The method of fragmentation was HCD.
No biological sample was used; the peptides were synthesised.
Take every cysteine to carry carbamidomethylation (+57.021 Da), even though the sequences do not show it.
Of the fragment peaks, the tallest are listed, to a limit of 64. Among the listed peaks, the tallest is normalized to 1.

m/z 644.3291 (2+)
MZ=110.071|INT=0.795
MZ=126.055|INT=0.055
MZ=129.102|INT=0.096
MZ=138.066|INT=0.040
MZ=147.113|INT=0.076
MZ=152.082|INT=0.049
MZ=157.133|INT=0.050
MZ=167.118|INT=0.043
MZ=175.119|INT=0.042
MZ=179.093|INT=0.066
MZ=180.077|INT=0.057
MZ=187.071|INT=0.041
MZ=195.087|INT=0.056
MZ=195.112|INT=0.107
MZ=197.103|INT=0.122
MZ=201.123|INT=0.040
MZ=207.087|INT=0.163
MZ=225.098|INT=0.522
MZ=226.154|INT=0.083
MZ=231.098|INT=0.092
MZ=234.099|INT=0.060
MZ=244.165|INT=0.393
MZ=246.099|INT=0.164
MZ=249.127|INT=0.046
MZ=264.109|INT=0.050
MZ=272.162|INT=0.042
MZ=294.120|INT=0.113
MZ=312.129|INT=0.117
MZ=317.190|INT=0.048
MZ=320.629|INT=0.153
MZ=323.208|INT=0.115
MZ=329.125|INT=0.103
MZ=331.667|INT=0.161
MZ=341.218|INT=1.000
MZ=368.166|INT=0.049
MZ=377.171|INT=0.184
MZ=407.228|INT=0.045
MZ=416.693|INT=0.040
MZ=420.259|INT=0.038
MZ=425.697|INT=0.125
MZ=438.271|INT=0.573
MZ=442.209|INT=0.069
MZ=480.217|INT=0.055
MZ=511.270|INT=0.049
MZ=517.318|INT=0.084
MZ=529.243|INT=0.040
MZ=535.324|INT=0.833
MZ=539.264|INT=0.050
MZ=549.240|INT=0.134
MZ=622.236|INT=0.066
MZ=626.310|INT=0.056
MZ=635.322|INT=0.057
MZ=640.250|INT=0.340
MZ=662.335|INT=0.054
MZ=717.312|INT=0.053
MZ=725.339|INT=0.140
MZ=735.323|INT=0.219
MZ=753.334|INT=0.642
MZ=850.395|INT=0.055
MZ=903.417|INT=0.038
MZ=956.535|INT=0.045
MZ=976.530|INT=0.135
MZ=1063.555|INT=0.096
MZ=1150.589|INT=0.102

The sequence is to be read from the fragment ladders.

The neutral mass of the precursor (m/z 644.3291, 2+) is 1286.644 Da.

Beginning at water plus a proton (19.018), read the y ions from the C-terminus:
y1 147.113: +128.095 = K
y2 244.165: +97.052 = P
y3 341.218: +97.053 = P
y4 438.271: +97.053 = P
y5 535.324: +97.053 = P
y(n) 976.530: +441.206 = a gap that this step does not resolve
y(n) 1063.555: +87.025 = S
y(n) 1150.589: +87.034 = S
MH+ - last y ion: 137.06 = H

b ions read from the N-terminal end; the starting point is a proton (1.007):
b2 225.098: +224.091 = tentatively H + S, order unknown
b3 312.129: +87.031 = S
b5 480.217: +168.088 = tentatively A + P, order unknown
b6 640.250: +160.033 = C(+57.02)
b7 753.334: +113.084 = L/I
b8 850.395: +97.061 = P

Reading, N- to C-terminus: HSS<168.088>CLPPPPK (unresolved stretches are given as masses). L is written for L/I.

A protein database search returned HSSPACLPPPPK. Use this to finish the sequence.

PA weighs 168.090, for the gap of 168.088.
Whole peptide: calculated 1286.644 Da, measured 1286.644.

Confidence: confident
Matched peaks:
H immonium	110.071
y1-18	129.102
y1	147.113
PP-28 internal	167.118
PP internal	195.112
a2	197.103
b2-18	207.087
b2	225.098
y2-18	226.154
y2	244.165
b3-18	294.120
b3	312.129
b6(2+)	320.629
y3-18	323.208
PAC internal	329.125
y3	341.218
b7-18(2+)	368.166
b7(2+)	377.171
b8-18(2+)	416.693
y4-18	420.259
b8(2+)	425.697
y4	438.271
PACL internal	442.209
b5	480.217
y5	535.324
PACLP internal	539.264
b6-18	622.236
prec-18(2+)	635.322
b6	640.250
a7	725.339
b7-18	735.323
b7	753.334
b8	850.395
y9	976.530
y10	1063.555
y11	1150.589